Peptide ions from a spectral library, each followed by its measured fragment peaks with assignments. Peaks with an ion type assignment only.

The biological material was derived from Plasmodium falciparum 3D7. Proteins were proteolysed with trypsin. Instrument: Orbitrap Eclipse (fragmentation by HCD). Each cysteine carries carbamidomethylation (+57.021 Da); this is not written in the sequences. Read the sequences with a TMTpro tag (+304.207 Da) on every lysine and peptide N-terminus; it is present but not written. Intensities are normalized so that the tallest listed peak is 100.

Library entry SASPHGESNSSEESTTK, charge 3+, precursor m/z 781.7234
110.071 | 15 [imm. H]
202.082 | 4 [internal SN]
207.124 | 10 [internal PH-CO]
235.119 | 12 [internal PH]
305.215 | 12 [intact tag]
392.247 | 13 [b1]
392.717 | 44 [b5²⁺]
421.183 | 4 [internal PHGE]
421.228 | 43 [b6²⁺]
451.320 | 40 [y1]
463.284 | 25 [b2]
485.750 | 37 [b7²⁺]
520.260 | 14 [b8-H2O²⁺]
522.321 | 10 [a3]
529.266 | 18 [b8²⁺]
532.306 | 28 [b3-H2O]
550.316 | 100 [b3]
552.368 | 37 [y2]
577.282 | 11 [b9-H2O²⁺]
586.287 | 19 [b9²⁺]
620.798 | 10 [b10-H2O²⁺]
629.359 | 5 [b4-H2O]
629.804 | 12 [b10²⁺]
647.369 | 5 [b4]
653.416 | 25 [y3]
664.314 | 10 [b11-H2O²⁺]
728.835 | 6 [b12-H2O²⁺]
737.841 | 9 [b12²⁺]
740.448 | 38 [y4]
756.433 | 12 [a5]
776.052 | 5 [parent-NH3³⁺]
784.428 | 24 [b5]
802.362 | 9 [b13²⁺]
836.873 | 5 [b14-H2O²⁺]
841.449 | 5 [b6]
851.480 | 7 [y5-H2O]
869.490 | 21 [y5]
970.491 | 7 [b7]
980.522 | 4 [y6-H2O]
998.533 | 13 [y6]
1085.565 | 12 [y7]
1172.595 | 11 [y8]
1286.640 | 4 [y9]
1373.671 | 6 [y10]
1559.732 | 5 [y12]
Probability correct: 0.99

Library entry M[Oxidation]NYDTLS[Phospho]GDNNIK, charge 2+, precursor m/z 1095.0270
305.214 | 51 [intact tag]
451.320 | 100 [y1]
452.250 | 12 [b1]
502.295 | 19 [b2-CH4SO]
564.403 | 18 [y2]
566.293 | 11 [b2]
665.358 | 11 [b3-CH4SO]
678.446 | 14 [y3]
729.354 | 6 [b3]
780.385 | 49 [b4-CH4SO]
792.489 | 26 [y4]
844.383 | 18 [b4]
881.432 | 18 [b5-CH4SO]
907.516 | 5 [y5]
945.430 | 5 [b5]
964.537 | 12 [y6]
994.516 | 6 [b6-CH4SO]
1033.560 | 11 [y7-H3PO4]
1046.033 | 8 [parent-H3PO4²⁺]
1058.515 | 5 [b6]
1146.644 | 8 [y8-H3PO4]
1247.689 | 11 [y9-H3PO4]
1362.714 | 7 [y10-H3PO4]
Probability correct: 0.99

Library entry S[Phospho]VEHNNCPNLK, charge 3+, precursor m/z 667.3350
110.071 | 74 [imm. H]
212.103 | 20 [internal PN]
229.093 | 12 [internal NN]
249.098 | 7 [internal EH-H2O]
252.109 | 16 [internal HN]
267.109 | 7 [internal EH]
305.215 | 25 [intact tag]
366.152 | 8 [internal HNN]
370.207 | 50 [b4-H3PO4²⁺]
372.134 | 6 [internal NCP]
388.254 | 6 [y4²⁺]
389.124 | 7 [internal NNC]
419.196 | 9 [b4²⁺]
427.229 | 45 [b5-H3PO4²⁺]
451.320 | 100 [y1]
473.305 | 37 [b2-H3PO4]
476.217 | 11 [b5²⁺]
484.250 | 47 [b6-H3PO4²⁺]
533.239 | 12 [b6²⁺]
564.265 | 13 [b7-H3PO4²⁺]
564.405 | 48 [y2]
602.347 | 100 [b3-H3PO4]
661.421 | 8 [y3-NH3]
678.447 | 31 [y3]
700.324 | 15 [b3]
739.407 | 22 [b4-H3PO4]
758.475 | 8 [y4-NH3]
775.500 | 98 [y4]
853.448 | 8 [b5-H3PO4]
935.530 | 12 [y5]
967.492 | 11 [b6-H3PO4]
1049.572 | 6 [y6]
Probability correct: 0.99